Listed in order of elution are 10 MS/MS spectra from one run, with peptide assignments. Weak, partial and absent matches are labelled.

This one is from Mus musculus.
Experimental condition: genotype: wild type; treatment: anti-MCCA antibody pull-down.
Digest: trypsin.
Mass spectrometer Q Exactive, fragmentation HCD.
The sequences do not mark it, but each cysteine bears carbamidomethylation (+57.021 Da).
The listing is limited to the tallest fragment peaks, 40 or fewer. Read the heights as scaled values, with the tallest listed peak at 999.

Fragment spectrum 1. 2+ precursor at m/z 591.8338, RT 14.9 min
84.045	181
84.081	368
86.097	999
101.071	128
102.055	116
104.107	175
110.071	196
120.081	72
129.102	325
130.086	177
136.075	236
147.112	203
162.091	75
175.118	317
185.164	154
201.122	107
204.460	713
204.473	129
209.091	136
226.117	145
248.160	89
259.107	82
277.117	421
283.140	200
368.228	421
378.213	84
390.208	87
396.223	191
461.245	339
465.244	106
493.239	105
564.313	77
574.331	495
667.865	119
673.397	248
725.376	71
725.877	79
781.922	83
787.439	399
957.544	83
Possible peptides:
1) KN[-17.0265]GINVIASQR 65%
2) something else 35%
Matched peaks: 84.045 is Imm-Q-NH3, 84.081 is Imm-K-NH3, 86.097 is Imm-L/I, 101.071 is Imm-Q, 175.118 is y1, 209.091 is b2-NH3, 226.117 is b2, 283.140 is b3, 368.228 is a4, 378.213 is b4-H2O, 390.208 is y3, 396.223 is b4, 461.245 is y4, 493.239 is b5-NH3, 574.331 is y5, 673.397 is y6, 787.439 is y7, 957.544 is y9

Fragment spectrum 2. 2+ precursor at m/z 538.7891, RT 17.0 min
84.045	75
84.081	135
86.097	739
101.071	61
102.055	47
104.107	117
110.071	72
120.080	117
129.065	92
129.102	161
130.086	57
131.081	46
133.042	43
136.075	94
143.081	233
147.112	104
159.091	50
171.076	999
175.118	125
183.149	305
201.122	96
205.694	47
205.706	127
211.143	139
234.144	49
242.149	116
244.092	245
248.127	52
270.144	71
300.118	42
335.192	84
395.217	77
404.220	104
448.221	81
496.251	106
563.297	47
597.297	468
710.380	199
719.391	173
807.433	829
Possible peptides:
1) [+26.0157]-SGVPLTTGYR 80%
2) something else 20%
Matched peaks: 86.097 is Imm-L/I, 136.075 is Imm-Y, 143.081 is a2, 171.076 is b2, 175.118 is y1, 183.149 is internal PL-CO, 211.143 is internal PL, 242.149 is a3, 270.144 is b3, 395.217 is y7-H2O(2+), 404.220 is y7(2+), 496.251 is y4, 597.297 is y5, 710.380 is y6, 807.433 is y7

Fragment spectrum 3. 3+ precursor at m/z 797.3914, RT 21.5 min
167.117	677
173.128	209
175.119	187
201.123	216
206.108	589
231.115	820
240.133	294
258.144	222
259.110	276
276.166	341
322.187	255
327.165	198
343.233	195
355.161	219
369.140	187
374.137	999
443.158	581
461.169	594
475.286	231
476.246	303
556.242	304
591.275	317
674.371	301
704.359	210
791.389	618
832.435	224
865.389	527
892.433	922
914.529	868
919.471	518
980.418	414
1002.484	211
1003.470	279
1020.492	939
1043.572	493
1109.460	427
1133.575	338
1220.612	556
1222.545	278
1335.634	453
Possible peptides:
1) QAEGLSEN[+0.9840]GAAM[+15.9949]AVEPTQIQLSK at M+1 50%
2) something else 50%
Matched peaks: 369.140 is b4-NH3, 475.286 is y4, 791.389 is prec-NH3(3+), 914.529 is y8, 1002.484 is y19(2+), 1043.572 is y9

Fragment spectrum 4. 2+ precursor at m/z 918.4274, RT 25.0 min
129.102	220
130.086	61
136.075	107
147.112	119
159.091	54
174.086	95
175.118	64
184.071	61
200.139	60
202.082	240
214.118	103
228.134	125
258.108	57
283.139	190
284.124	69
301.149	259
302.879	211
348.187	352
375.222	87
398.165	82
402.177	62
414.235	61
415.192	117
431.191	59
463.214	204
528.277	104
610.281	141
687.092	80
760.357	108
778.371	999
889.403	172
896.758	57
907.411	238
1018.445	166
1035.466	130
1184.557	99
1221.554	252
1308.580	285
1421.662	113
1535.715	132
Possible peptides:
1) NSVNLSWQQ[+0.9840]PAFDGGSK 98%
Matched peaks: 129.102 is y1-H2O, 130.086 is y1-NH3, 147.112 is y1, 159.091 is Imm-W, 174.086 is a2, 184.071 is b2-H2O, 200.139 is internal NL-CO, 202.082 is b2, 214.118 is internal VN, 228.134 is internal NL, 258.108 is internal QQ[+0.9840], 283.139 is b3-H2O, 284.124 is b3-NH3, 301.149 is b3, 348.187 is y4, 398.165 is b4-NH3, 402.177 is internal SWQ, 414.235 is internal SVNL, 415.192 is b4, 431.191 is internal PAFD, 463.214 is y5, 528.277 is b5, 610.281 is y6, 760.357 is y8-H2O, 778.371 is y8, 889.403 is y9-H2O, 907.411 is y9, 1018.445 is y10-NH3, 1035.466 is y10, 1221.554 is y11, 1308.580 is y12, 1421.662 is y13, 1535.715 is y14

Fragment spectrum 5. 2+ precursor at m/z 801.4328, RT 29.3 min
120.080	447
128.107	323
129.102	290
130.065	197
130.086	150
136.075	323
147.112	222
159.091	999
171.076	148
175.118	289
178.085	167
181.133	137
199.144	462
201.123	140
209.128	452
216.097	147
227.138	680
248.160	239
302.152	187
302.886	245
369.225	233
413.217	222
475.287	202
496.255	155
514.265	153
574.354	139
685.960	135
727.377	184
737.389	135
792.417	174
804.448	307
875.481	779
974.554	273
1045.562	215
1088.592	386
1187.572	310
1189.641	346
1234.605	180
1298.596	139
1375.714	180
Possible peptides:
1) [+42.0106]-LAWTNVATEVQVTK 80%
2) something else 20%
Matched peaks: 128.107 is a1, 129.102 is y1-H2O, 130.086 is y1-NH3, 147.112 is y1, 159.091 is Imm-W, 199.144 is a2, 201.123 is internal VT, 209.128 is b2-H2O, 216.097 is internal TN, 227.138 is b2, 248.160 is y2, 413.217 is b3, 475.287 is y4, 496.255 is b4-H2O, 514.265 is b4, 574.354 is y5, 727.377 is b6, 792.417 is prec-H2O(2+), 804.448 is y7, 875.481 is y8, 974.554 is y9, 1088.592 is y10, 1189.641 is y11, 1375.714 is y12

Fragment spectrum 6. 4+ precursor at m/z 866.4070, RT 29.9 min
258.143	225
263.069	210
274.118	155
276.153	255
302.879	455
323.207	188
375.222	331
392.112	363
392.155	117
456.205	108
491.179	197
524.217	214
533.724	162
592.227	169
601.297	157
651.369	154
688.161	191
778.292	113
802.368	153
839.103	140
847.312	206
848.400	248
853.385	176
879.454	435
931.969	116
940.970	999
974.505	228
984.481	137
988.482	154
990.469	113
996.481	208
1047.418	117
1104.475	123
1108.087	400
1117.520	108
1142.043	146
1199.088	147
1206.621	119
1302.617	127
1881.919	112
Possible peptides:
1) M[+15.9949]DEVTADSVTLSWEPPKYDGGSSINNYIVEK at M+2 90%
Matched peaks: 258.143 is y2-H2O, 263.069 is b2, 274.118 is internal SW, 276.153 is y2, 323.207 is internal PPK, 375.222 is y3, 392.112 is b3, 392.155 is internal NNY, 491.179 is b4, 592.227 is b5, 601.297 is internal PPKYD, 651.369 is y5, 778.292 is b7, 847.312 is b8-H2O, 879.454 is y7, 931.969 is y17-H2O(2+), 940.970 is y17(2+), 996.481 is y18-H2O(2+), 1047.418 is b10-H2O, 1142.043 is y20(2+)

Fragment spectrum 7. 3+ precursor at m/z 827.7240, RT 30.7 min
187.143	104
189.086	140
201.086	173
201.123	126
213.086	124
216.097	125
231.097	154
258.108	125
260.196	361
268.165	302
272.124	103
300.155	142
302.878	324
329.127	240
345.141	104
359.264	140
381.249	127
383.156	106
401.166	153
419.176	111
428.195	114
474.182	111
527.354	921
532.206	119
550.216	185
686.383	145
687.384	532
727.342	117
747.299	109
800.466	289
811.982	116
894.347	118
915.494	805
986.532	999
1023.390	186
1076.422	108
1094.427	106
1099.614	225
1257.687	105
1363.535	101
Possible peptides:
1) TSTEMSQEEAEGTLADLCPAVLK at M+1 99%
Matched peaks: 189.086 is b2, 201.086 is internal EA, 213.086 is internal TE-H2O, 216.097 is internal SQ, 231.097 is internal TE, 258.108 is internal QE, 260.196 is y2, 268.165 is internal PAV, 272.124 is b3-H2O, 300.155 is internal LAD, 329.127 is internal CPA, 345.141 is internal SQE, 359.264 is y3, 381.249 is internal PAVL, 401.166 is b4-H2O, 419.176 is b4, 428.195 is internal CPAV, 474.182 is internal SQEE, 527.354 is y5, 532.206 is b5-H2O, 550.216 is b5, 687.384 is y6, 747.299 is b7-H2O, 800.466 is y7, 894.347 is b8, 915.494 is y8, 986.532 is y9, 1023.390 is b9, 1076.422 is b10-H2O, 1094.427 is b10, 1099.614 is y10, 1257.687 is y12, 1363.535 is b13-H2O

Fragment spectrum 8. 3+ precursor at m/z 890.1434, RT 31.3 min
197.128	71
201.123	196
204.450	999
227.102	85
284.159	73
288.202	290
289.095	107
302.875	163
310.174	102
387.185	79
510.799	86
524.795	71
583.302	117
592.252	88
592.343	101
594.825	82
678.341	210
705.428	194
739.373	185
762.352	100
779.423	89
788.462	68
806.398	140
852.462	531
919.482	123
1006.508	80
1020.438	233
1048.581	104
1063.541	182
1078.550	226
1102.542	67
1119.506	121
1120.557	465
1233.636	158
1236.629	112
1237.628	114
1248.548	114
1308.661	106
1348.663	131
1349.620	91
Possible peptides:
1) LLHEVLM[+15.9949]PVSALDLGGSLQSTSDLR at M+1 99%
Matched peaks: 197.128 is internal PV, 201.123 is internal SL, 284.159 is internal PVS, 288.202 is y2, 387.185 is internal SALD, 524.795 is b9(2+), 583.302 is internal PVSALD, 592.343 is b5, 594.825 is b11-H2O(2+), 678.341 is y6, 705.428 is b6, 788.462 is b7-CH4SO, 806.398 is y7, 852.462 is b7, 919.482 is y8, 1006.508 is y9, 1048.581 is b9, 1063.541 is y10, 1102.542 is y11-H2O, 1120.557 is y11, 1233.636 is y12, 1348.663 is y13

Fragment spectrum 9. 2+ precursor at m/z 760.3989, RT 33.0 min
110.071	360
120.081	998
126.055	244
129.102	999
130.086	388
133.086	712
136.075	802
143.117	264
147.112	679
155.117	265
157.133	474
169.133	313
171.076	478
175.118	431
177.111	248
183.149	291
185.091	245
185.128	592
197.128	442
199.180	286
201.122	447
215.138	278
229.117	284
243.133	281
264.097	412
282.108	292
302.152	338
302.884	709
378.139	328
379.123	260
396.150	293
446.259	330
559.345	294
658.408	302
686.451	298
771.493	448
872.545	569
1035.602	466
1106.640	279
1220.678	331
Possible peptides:
1) [+42.0106]-EQNAYTLVIEAVK 70%
2) something else 30%
Matched peaks: 129.102 is y1-H2O, 130.086 is y1-NH3, 136.075 is Imm-Y, 147.112 is y1, 282.108 is b2-H2O, 396.150 is b3-H2O, 446.259 is y4, 559.345 is y5, 658.408 is y6, 771.493 is y7, 872.545 is y8, 1035.602 is y9, 1106.640 is y10, 1220.678 is y11

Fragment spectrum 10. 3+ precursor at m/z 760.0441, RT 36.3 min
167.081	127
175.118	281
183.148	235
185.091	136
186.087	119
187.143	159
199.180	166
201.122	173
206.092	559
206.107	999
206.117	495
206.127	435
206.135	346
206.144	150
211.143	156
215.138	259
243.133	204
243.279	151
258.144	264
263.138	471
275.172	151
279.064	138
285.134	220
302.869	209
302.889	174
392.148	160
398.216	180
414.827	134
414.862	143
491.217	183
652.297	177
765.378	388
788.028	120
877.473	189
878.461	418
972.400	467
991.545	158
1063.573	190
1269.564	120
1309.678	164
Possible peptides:
1) FHIENTDDLTTLIIM[+31.9898]DVQK 40%
2) something else 60%
Matched peaks: 258.144 is y2-NH3, 275.172 is y2, 285.134 is b2, 392.148 is internal IM[+31.9898]D, 398.216 is b3, 491.217 is internal IM[+31.9898]DV, 652.297 is y5, 765.378 is y6, 878.461 is y7, 972.400 is b8, 991.545 is y8, 1269.564 is b11-H2O